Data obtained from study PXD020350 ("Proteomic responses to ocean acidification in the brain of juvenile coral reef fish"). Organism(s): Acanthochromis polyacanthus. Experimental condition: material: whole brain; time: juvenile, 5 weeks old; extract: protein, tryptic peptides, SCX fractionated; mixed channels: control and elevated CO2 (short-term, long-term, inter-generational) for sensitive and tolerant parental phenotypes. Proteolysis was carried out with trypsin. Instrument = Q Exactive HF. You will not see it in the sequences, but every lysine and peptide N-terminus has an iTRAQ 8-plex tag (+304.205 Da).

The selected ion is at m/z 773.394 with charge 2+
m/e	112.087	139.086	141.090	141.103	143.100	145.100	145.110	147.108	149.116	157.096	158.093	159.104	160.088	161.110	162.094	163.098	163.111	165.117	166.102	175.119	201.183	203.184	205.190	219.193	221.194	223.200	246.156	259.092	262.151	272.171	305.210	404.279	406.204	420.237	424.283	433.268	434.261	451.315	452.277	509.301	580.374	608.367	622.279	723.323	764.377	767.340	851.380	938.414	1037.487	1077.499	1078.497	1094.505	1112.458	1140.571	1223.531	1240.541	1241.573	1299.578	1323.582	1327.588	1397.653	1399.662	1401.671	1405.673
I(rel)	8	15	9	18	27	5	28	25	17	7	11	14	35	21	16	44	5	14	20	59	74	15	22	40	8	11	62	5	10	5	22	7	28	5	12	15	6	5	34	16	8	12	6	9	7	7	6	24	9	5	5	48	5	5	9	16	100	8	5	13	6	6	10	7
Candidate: FGVSQTSEGSSR
Est. probability: 99%
PTMs: only the fixed ones | Molecular formula: C57[13C]7H104N19[15N]O24 | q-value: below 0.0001 | Taxon: Acanthochromis polyacanthus | Stretches of unproven order: S7-E8, G9-S10
Peak assignments: 112.087 is imm(R-NH3); 158.093 is y1-NH3; 175.119 is y1; 262.151 is y2; 305.210 is tag ion; 406.204 is y4; 424.283 is a1; 452.277 is b1; 509.301 is b2; 580.374 is a3; 608.367 is b3; 622.279 is y6; 723.323 is y7; 764.377 is prec-H2O++; 851.380 is y8; 938.414 is y9; 1037.487 is y10; 1094.505 is y11; 1140.571 is b8